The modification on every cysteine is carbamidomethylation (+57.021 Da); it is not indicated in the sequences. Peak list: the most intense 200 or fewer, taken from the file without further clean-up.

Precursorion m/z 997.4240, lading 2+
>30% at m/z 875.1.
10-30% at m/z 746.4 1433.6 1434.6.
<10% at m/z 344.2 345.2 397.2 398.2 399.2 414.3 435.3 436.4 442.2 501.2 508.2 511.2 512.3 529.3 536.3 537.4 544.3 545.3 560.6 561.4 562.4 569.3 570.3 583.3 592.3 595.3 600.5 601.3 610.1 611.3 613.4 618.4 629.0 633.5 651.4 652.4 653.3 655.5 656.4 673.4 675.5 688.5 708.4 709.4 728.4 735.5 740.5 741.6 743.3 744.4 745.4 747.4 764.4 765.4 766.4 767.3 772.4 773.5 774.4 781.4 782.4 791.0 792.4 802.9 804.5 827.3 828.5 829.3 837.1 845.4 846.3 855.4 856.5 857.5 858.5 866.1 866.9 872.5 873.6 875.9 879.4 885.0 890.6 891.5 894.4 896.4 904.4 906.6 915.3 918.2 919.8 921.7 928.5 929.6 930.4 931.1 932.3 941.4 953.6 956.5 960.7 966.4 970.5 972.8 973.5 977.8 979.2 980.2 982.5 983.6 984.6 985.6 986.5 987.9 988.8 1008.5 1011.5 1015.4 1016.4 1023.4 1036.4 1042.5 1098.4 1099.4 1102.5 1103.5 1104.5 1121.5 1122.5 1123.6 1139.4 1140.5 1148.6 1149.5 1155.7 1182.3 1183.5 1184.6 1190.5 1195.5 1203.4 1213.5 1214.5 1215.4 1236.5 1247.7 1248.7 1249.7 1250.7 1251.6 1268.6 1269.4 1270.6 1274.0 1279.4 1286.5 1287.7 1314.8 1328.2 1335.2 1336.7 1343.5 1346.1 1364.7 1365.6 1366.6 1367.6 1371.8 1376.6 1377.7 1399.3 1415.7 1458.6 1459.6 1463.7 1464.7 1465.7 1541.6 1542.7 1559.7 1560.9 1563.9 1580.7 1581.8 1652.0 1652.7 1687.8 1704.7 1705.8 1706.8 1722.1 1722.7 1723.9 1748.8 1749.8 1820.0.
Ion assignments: 435.3 y3+ +YPR, 536.3 y4+ +T, 651.4 y5+ +D, 708.4 y6+ +G, 855.4 y7+ +F, 983.6 y8+ +Q, 1098.4 y9+ +D, 1213.5 y10+ +D, 1376.6 y11+ +Y, 1433.6 y12+ +G, 1580.7 y13+ +F, 791.0 y13++, 875.1 y15++ +PA, 561.4 b5+, 781.4 b7+ +GY, 896.4 b8+ +D, 1139.4 b10+ +DQ, 1286.5 b11+ +F, 1722.7 b15+, 544.3 b5-NH3+, 764.4 b7-NH3+, 1705.8 b15-NH3+, 436.4 y3+ iso1, 537.4 y4+ iso1, 545.3 b5-NH3+ iso1, 562.4 b5+ iso1, 652.4 y5+ iso1, 709.4 y6+ iso1, 765.4 b7-NH3+ iso1, 782.4 b7+ iso1, 856.5 y7+ iso1, 984.6 y8+ iso1, 1099.4 y9+ iso1, 1140.5 b10+ iso1, 1214.5 y10+ iso1, 1287.7 b11+ iso1, 1377.7 y11+ iso1, 1434.6 y12+ iso1, 1581.8 y13+ iso1, 1706.8 b15-NH3+ iso1, 1723.9 b15+ iso1
Matches: {"MNPAFGYDDQFGDTYPR": "very high, 99%"}
Mods: none | Calculated monoisotopic mass: 1992.8312 Da | Explained intensity: 56% | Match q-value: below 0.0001 | Precursor neutral mass: 1992.833 Da | Order not fixed by the main ion series: M1-N2, P3-A4, P16-R17

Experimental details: Sample organism: Magallana gigas. The proteins underwent trypsin digestion. Ions fragmented via CID. Expect fragment mass errors of up to 0.5 m/z.